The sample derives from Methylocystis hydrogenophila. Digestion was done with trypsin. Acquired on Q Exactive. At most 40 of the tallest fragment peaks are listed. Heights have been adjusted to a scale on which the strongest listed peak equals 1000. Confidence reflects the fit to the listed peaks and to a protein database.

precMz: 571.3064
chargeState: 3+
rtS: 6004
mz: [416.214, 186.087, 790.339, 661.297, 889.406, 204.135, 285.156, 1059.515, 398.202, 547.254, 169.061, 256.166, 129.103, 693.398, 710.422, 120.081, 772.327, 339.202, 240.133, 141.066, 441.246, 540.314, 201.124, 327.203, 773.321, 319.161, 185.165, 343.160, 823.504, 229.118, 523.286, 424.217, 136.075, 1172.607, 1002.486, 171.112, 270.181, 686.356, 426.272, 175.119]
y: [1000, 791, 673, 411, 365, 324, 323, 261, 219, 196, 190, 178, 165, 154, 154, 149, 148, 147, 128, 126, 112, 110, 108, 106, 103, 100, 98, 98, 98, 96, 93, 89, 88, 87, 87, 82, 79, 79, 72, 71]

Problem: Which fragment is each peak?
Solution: [(204.14, "y(2)"), (319.16, "y(3)"), (416.21, "y(4)"), (547.25, "y(5)"), (661.30, "y(6)"), (790.34, "y(7)"), (889.41, "y(8)"), (1002.49, "y(9)"), (1059.52, "y(10)"), (1172.61, "y(11)"), (186.09, "b(2)"), (285.16, "b(3)"), (441.25, "b(5)"), (540.31, "b(6)"), (710.42, "b(8)"), (823.50, "b(9)"), (129.10, "y(1)-H2O"), (398.20, "y(4)-H2O"), (772.33, "y(7)-H2O"), (773.32, "y(7)-NH3"), (169.06, "b(2)-NH3"), (424.22, "b(5)-NH3"), (523.29, "b(6)-NH3"), (693.40, "b(8)-NH3"), (171.11, "internal-LG"), (201.12, "internal-VE-CO"), (229.12, "internal-VE"), (256.17, "internal-VVG"), (270.18, "internal-GVL"), (327.20, "internal-GVLG"), (343.16, "internal-VEN")]

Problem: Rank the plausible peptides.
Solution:
* ANVVGVLGLVENMPDGK (prob. 0.99)

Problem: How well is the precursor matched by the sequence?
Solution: That is an error of 0.0 ppm, since the calculated m/z is 571.3064.

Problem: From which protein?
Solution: Probable cytosol aminopeptidase (pepA, A0A9W6LS17, Methylocystis echinoides), residues 324 to 340 (shared; other genes: 1).

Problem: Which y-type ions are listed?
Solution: y2, y3, y4, y5, y6, y7, y8, y9, y10 and y11.

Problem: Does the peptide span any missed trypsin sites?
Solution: No site was missed.